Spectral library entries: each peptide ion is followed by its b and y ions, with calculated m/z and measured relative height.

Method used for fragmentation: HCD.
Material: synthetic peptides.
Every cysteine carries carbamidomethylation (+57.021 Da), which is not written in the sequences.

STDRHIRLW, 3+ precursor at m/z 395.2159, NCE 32
189.087,5 (b2)
205.097,18 (y1)
299.141,4 (b5++)
318.181,9 (y2)
362.716,10 (y5++)
433.733,12 (b7++)
440.767,46 (y6++)
460.215,11 (b4)
474.282,30 (y3)
490.275,10 (b8++)
498.280,76 (y7++)
548.804,100 (y8++)
587.366,38 (y4)
597.274,9 (b5)
710.358,3 (b6)
724.425,20 (y5)

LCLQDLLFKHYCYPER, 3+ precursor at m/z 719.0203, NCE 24
175.119,4 (y1)
274.122,60 (b2)
387.206,10 (b3)
401.214,4 (y3)
444.189,2 (y6++)
512.719,11 (y7++)
515.265,3 (b4)
564.278,3 (y4)
576.766,6 (y8++)
630.292,5 (b5)
634.845,3 (b10++)
650.301,11 (y9++)
706.843,14 (y10++)
716.376,5 (b11++)
724.308,7 (y5)
743.376,2 (b6)
763.385,19 (y11++)
796.392,2 (b12++)
820.898,28 (y12++)
856.460,2 (b7)
877.923,1 (b13++)
884.927,40 (y13++)
887.372,9 (y6)
941.469,100 (y14++)
990.971,3 (b15++)
1003.528,1 (b8)
1021.485,22 (y15++)
1024.431,10 (y7)
1152.526,1 (y8)
1299.594,2 (y9)

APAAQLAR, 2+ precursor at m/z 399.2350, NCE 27
169.097,19 (b2)
175.119,4 (y1)
240.134,10 (b3)
246.156,2 (y2)
311.171,3 (b4)
359.240,6 (y3)
363.716,100 (y7++)
487.299,12 (y4)
558.336,26 (y5)
629.373,52 (y6)
726.426,8 (y7)

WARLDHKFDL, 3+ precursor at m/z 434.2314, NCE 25
132.102,23 (y1)
247.129,8 (y2)
258.124,1 (b2)
321.672,4 (b5++)
330.179,15 (y5++)
387.693,1 (y6++)
390.201,6 (b6++)
394.197,4 (y3)
414.225,1 (b3)
454.248,21 (b7++)
522.285,20 (y8++)
522.292,20 (y4)
527.783,16 (b8++)
557.804,100 (y9++)
585.296,52 (b9++)
642.336,13 (b5)
659.351,9 (y5)
774.378,1 (y6)
779.395,3 (b6)

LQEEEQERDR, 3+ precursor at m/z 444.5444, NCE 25
175.119,2 (y1)
223.627,1 (y3++)
242.150,13 (b2)
352.178,2 (y5++)
371.193,1 (b3)
416.699,4 (y6++)
446.247,1 (y3)
481.220,12 (y7++)
545.742,100 (y8++)
609.771,44 (y9++)

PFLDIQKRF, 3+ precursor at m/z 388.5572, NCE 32
166.086,3 (y1)
225.645,1 (y3++)
245.128,40 (b2)
289.674,2 (y4++)
322.187,20 (y2)
346.216,21 (y5++)
358.213,14 (b3)
403.730,27 (y6++)
450.282,69 (y3)
460.272,47 (y7++)
473.239,63 (b4)
533.806,26 (y8++)
578.341,76 (y4)
586.324,3 (b5)
691.425,41 (y5)
806.452,100 (y6)
919.536,16 (y7)

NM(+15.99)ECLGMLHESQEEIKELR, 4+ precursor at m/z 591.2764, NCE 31
175.119,15 (y1)
262.086,49 (b2)
273.174,7 (y4++)
288.203,45 (y2)
329.716,38 (y5++)
391.128,9 (b3)
394.237,6 (y6++)
417.246,29 (y3)
458.759,4 (y7++)
466.572,38 (y11+++)
504.267,14 (y12+++)
545.341,44 (y4)
547.947,13 (y13+++)
551.159,5 (b4)
566.304,27 (y9++)
566.954,52 (y14+++)
604.649,47 (y15+++)
630.825,46 (y10++)
657.992,100 (y16+++)
658.425,16 (y5)
699.355,90 (y11++)
701.007,25 (y17+++)
721.264,2 (b6)
750.018,5 (y18+++)
755.897,26 (y12++)
787.467,12 (y6)
788.315,2 (b13++)
821.417,13 (y13++)
849.928,72 (y14++)
906.470,22 (y15++)
916.510,14 (y7)
986.485,2 (y16++)
1044.568,5 (y8)
1131.600,11 (y9)
1260.643,9 (y10)

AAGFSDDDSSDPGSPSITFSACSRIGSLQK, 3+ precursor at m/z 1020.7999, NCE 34
143.081,12 (b2)
147.113,9 (y1)
200.103,29 (b3)
275.171,7 (y2)
347.171,5 (b4)
388.255,7 (y3)
434.203,9 (b5)
475.287,5 (y4)
532.309,8 (y5)
645.393,5 (y6)
727.875,8 (y13++)
784.417,5 (y14++)
876.459,45 (y16++)
888.526,10 (y8)
919.975,13 (y17++)
948.486,11 (y18++)
997.012,100 (y19++)
1048.557,14 (y9)
1119.594,18 (y10)
1206.626,34 (y11)
1353.694,26 (y12)
1454.742,39 (y13)
1751.911,12 (y16)

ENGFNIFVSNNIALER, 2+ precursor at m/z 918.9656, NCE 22
175.119,8 (y1)
244.093,2 (b2)
301.114,5 (b3)
304.162,12 (y2)
417.246,14 (y3)
448.183,6 (b4)
488.283,23 (y4)
562.226,9 (b5)
601.367,4 (y5)
675.310,23 (b6)
695.378,2 (y12++)
715.410,6 (y6)
768.912,2 (y13++)
797.423,4 (y14++)
822.378,11 (b7)
829.453,14 (y7)
854.444,1 (y15++)
916.485,92 (y8)
921.446,16 (b8)
1008.479,3 (b9)
1015.553,50 (y9)
1122.521,1 (b10)
1162.621,100 (y10)
1236.564,1 (b11)
1275.706,15 (y11)
1349.648,4 (b12)
1389.749,17 (y12)
1420.686,3 (b13)
1533.770,1 (b14)
1536.817,2 (y13)
1593.838,1 (y14)
1662.812,2 (b15)

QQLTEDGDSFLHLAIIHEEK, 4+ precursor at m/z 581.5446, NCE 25
147.113,8 (y1)
203.103,15 (y3++)
257.124,18 (b2)
271.632,2 (y4++)
276.155,9 (y2)
328.174,6 (y5++)
370.208,9 (b3)
384.716,3 (y6++)
405.198,3 (y3)
450.591,3 (y11+++)
471.256,7 (b4)
476.777,8 (y8++)
479.601,35 (y12+++)
517.944,8 (y13+++)
536.951,40 (y14+++)
542.257,23 (y4)
545.306,25 (y9++)
575.293,69 (y15+++)
600.299,11 (b5)
601.848,26 (y10++)
618.307,20 (y16+++)
640.327,9 (b17+++)
651.990,78 (y17+++)
655.341,12 (y5)
675.382,23 (y11++)
689.685,34 (y18+++)
715.326,2 (b6)
718.898,54 (y12++)
726.355,7 (b19+++)
732.371,2 (y19+++)
768.425,13 (y6)
776.412,36 (y13++)
804.923,61 (y14++)
839.462,9 (y7)
862.436,100 (y15++)
926.957,36 (y16++)
952.546,6 (y8)
974.406,2 (b9)
977.481,14 (y17++)
1089.605,6 (y9)

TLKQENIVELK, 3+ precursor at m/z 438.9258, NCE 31
147.113,68 (y1)
215.139,31 (b2)
244.658,6 (y4++)
260.197,100 (y2)
357.693,9 (b6++)
389.239,45 (y3)
471.293,16 (b4)
488.308,99 (y4)
550.819,28 (y9++)
600.335,24 (b5)
601.392,23 (y5)
714.378,31 (b6)
827.462,11 (b7)
844.477,12 (y7)
972.536,15 (y8)

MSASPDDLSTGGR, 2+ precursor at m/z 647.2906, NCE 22
219.080,9 (b2)
290.117,11 (b3)
377.149,41 (b4)
459.220,24 (y9++)
477.242,11 (y5)
502.736,25 (y10++)
581.770,10 (y12++)
917.432,100 (y9)
1004.464,19 (y10)
1075.501,16 (y11)